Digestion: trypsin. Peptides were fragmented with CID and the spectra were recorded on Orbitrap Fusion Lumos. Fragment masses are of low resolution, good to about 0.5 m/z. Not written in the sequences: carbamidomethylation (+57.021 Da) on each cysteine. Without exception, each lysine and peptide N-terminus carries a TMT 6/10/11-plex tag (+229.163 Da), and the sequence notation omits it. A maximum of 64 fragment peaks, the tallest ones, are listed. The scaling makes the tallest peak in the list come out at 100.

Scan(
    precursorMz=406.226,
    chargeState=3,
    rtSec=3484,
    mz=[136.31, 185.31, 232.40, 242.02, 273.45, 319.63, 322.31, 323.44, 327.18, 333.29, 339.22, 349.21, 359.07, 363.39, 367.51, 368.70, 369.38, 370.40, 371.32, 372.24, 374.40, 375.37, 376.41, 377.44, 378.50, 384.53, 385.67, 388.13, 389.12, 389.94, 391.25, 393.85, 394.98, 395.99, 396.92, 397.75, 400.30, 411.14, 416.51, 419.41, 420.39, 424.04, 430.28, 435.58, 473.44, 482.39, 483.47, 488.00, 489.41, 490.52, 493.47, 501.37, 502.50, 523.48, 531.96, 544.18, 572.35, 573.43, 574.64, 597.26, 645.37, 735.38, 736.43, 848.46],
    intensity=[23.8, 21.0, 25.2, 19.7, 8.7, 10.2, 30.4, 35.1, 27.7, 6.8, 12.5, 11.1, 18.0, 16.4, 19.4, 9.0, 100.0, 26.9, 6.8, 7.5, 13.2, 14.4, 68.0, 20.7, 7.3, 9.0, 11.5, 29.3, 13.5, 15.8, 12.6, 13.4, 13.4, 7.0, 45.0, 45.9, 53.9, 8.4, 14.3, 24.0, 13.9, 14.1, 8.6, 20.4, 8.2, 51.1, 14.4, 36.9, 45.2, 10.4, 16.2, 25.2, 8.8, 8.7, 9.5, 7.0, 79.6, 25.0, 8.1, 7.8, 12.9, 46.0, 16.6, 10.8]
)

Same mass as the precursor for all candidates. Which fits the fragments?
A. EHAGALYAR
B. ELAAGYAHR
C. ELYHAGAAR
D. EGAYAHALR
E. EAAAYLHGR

Answer E: EAAAYLHGR.

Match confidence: very high
Peaks accounted for:
immonium Y: 136.31
y3++: 185.31
y2+: 232.40
y4++: 242.02
y5++: 323.44
y3+: 369.38
y3+ iso1: 370.40
precursor-H2O+++: 400.30
a3+: 473.44
y4+: 482.39
y4+ iso1: 483.47
b7++: 493.47
b3+: 501.37
b3+ iso1: 502.50
b4+: 572.35
b4+ iso1: 573.43
y5+: 645.37
b5+: 735.38
b5+ iso1: 736.43
b6+: 848.46